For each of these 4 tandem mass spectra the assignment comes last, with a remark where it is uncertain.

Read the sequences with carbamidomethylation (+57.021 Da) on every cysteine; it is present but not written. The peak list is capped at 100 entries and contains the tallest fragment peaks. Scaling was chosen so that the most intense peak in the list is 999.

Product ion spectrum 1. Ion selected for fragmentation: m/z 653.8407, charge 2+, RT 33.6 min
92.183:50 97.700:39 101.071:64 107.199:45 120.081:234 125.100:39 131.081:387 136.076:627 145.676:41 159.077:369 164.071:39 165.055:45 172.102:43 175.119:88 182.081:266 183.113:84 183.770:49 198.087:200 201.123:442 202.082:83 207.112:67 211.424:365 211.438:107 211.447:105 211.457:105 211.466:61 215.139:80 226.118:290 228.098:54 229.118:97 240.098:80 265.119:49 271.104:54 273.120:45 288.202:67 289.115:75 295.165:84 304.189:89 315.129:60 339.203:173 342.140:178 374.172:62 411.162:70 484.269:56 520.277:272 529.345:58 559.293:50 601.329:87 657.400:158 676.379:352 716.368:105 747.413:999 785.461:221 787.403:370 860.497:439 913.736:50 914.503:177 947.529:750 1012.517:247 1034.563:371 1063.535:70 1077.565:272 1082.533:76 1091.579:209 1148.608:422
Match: ASGGSSLARPQLY (confidence 99%)
Elemental formula: C56H91N17O19 | Intensity explained: 68% | Species: Synechocystis sp.
Explained peaks: 182.081: y1; 295.165: y2; 520.277: y4; 676.379: y5; 747.413: y6; 860.497: y7; 947.529: y8; 1034.563: y9; 1091.579: y10; 1148.608: y11; 159.077: b2; 273.120: b4; 787.403: b9; 1012.517: b11; 164.071: y1-H2O; 198.087: b3-H2O; 342.140: b5-H2O; 131.081: a2; 183.113: int. SL-H2O; 201.123: int. SL; 202.082: int. SGG; 226.118: int. PQ; 289.115: int. SGGS; 339.203: int. PQL; 101.071: Q immonium; 136.076: Y immonium

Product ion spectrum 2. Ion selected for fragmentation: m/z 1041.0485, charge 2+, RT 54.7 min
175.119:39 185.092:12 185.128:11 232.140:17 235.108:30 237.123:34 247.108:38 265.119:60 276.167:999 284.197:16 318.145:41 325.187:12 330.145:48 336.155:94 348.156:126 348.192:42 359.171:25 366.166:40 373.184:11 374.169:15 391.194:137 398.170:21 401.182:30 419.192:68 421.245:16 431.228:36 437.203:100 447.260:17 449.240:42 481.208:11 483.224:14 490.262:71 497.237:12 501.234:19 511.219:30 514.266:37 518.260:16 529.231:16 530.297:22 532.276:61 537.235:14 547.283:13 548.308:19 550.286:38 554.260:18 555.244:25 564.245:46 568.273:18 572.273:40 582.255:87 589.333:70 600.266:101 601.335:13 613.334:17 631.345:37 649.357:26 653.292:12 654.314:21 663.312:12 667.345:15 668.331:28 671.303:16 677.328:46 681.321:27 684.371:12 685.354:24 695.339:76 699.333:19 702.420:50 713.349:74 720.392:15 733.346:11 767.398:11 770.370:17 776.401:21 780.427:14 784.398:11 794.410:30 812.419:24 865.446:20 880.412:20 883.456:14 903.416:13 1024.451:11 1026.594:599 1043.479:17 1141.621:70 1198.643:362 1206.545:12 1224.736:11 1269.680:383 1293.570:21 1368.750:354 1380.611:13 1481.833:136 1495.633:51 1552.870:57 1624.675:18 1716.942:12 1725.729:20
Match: YTTYAIVAGDPNIIVVN[+0.9840]TR (confidence 99%)
Elemental formula: C94H149N23O30 | Intensity explained: 79% | Species: Synechocystis sp.
Explained peaks: 175.119: y1; 276.167: y2; 391.194: y3; 490.262: y4; 589.333: y5; 702.420: y6; 1026.594: y9; 1141.621: y10; 1198.643: y11; 1269.680: y12; 1368.750: y13; 1481.833: y14; 1552.870: y15; 265.119: b2; 366.166: b3; 529.231: b4; 600.266: b5; 713.349: b6; 812.419: b7; 883.456: b8; 373.184: y3-H2O; 374.169: y3-NH3; 247.108: b2-H2O; 348.156: b3-H2O; 511.219: b4-H2O; 582.255: b5-H2O; 695.339: b6-H2O; 794.410: b7-H2O; 865.446: b8-H2O; 237.123: a2; 501.234: a4; 572.273: a5; 685.354: a6; 185.128: int. AI; 235.108: int. YA; 284.197: int. AIV; 318.145: int. TYA-H2O; 325.187: int. PNI; 336.155: int. TYA; 348.192: int. YAI; 437.203: int. TTYA; 447.260: int. YAIV; 449.240: int. TYAI

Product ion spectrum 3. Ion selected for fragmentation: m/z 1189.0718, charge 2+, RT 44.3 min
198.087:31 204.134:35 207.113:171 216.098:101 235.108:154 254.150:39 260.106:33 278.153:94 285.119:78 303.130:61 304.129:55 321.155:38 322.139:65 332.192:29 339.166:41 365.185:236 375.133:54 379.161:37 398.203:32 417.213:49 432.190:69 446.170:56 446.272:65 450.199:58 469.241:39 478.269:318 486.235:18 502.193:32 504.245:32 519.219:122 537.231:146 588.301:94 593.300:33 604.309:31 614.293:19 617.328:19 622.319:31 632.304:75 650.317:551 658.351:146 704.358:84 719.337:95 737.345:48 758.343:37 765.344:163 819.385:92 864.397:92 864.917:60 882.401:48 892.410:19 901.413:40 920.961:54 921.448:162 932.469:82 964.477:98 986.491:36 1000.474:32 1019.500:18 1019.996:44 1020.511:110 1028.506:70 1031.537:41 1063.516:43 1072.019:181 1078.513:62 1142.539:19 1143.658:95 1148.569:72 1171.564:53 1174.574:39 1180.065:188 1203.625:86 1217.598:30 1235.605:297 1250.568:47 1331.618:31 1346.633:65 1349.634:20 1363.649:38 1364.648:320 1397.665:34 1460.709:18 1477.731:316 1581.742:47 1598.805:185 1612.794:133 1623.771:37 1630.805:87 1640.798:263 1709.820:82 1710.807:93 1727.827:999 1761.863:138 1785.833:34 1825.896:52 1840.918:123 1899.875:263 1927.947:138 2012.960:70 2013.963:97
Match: AYSQSISYLESQVRN[+0.9840]GDISMK (confidence 80%); else anything else (confidence 20%)
Explained peaks: 278.153: y2; 365.185: y3; 478.269: y4; 593.300: y5; 765.344: y7; 921.448: y8; 1020.511: y9; 1148.569: y10; 1235.605: y11; 1364.648: y12; 1477.731: y13; 1640.798: y14; 1840.918: y16; 920.961: y16²⁺; 1927.947: y17; 964.477: y17²⁺; 1028.506: y18²⁺; 1072.019: y19²⁺; 235.108: b2; 322.139: b3; 450.199: b4; 537.231: b5; 650.317: b6; 737.345: b7; 1142.539: b10; 1612.794: b14; 1727.827: b15; 1899.875: b17; 2012.960: b18; 1217.598: y11-H2O; 1346.633: y12-H2O; 1460.709: y13-NH3; 1623.771: y14-NH3; 1019.500: y18-H2O²⁺; 1019.996: y18-NH3²⁺; 1063.516: y19-NH3²⁺; 304.129: b3-H2O; 432.190: b4-H2O; 519.219: b5-H2O; 632.304: b6-H2O; 719.337: b7-H2O; 882.401: b8-H2O; 1709.820: b15-H2O; 1710.807: b15-NH3; 207.113: a2; 622.319: a6; 1180.065: precursor-H2O²⁺; 198.087: int. SQ-H2O; 216.098: int. SQ; 285.119: int. SQS-H2O; 303.130: int. SQS; 379.161: int. YSQ; 2013.963: b18 isotope

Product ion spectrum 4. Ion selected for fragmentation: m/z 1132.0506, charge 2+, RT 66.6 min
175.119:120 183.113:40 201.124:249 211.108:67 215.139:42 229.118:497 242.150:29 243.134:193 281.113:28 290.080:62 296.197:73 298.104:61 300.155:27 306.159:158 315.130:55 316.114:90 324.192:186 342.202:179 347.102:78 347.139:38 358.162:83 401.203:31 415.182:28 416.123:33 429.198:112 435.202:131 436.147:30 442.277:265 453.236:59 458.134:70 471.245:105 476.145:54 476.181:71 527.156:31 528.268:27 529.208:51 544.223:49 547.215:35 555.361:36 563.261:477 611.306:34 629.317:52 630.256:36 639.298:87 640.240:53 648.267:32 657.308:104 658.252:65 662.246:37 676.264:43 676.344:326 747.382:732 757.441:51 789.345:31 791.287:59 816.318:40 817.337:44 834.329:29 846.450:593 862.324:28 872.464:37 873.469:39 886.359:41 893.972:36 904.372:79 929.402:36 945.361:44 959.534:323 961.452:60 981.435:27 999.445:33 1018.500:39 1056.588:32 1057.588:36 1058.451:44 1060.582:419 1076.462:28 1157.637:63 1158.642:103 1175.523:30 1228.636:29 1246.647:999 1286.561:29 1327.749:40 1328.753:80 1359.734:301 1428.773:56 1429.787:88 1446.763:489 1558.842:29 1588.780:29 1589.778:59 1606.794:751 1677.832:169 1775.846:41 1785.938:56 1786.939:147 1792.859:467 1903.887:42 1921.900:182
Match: EVIEN[+0.9840]ACSIDATIVAIQEMR (confidence 99%)
Elemental formula: C94H159N25O35S2 | Intensity explained: 79% | Species: Synechocystis sp.
Explained peaks: 175.119: y1; 306.159: y2; 435.202: y3; 563.261: y4; 676.344: y5; 747.382: y6; 846.450: y7; 959.534: y8; 1060.582: y9; 1246.647: y11; 1359.734: y12; 1446.763: y13; 1606.794: y14; 1677.832: y15; 1792.859: y16; 1921.900: y17; 961.452: y17²⁺; 229.118: b2; 342.202: b3; 471.245: b4; 657.308: b6; 817.337: b7; 904.372: b8; 1228.636: y11-H2O; 1588.780: y14-H2O; 1589.778: y14-NH3; 1775.846: y16-NH3; 1903.887: y17-H2O; 211.108: b2-H2O; 324.192: b3-H2O; 453.236: b4-H2O; 639.298: b6-H2O; 886.359: b8-H2O; 999.445: b9-H2O; 1286.561: b12-H2O; 201.124: a2; 629.317: a6; 789.345: a7; 215.139: int. TI; 242.150: int. IQ; 243.134: int. IE; 298.104: int. EN[+0.9840]A-H2O; 300.155: int. IDA; 316.114: int. EN[+0.9840]A; 347.102: int. N[+0.9840]AC; 358.162: int. IEN[+0.9840]; 401.203: int. IDAT; 429.198: int. IEN[+0.9840]A; 476.145: int. EN[+0.9840]AC; 476.181: int. CSID

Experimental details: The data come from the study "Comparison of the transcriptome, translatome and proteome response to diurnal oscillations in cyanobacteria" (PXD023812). Biological source: Synechocystis sp. PCC 6803 substr. GT-I. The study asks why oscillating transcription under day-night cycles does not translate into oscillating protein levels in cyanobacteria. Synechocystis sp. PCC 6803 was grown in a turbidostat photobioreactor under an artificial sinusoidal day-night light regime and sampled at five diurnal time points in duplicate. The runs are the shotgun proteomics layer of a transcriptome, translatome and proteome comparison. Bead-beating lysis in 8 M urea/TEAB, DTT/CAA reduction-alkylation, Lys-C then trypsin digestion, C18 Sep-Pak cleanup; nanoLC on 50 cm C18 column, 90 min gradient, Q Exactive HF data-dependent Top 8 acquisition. Enzyme: trypsin. Instrument and fragmentation method: Q Exactive HF, HCD.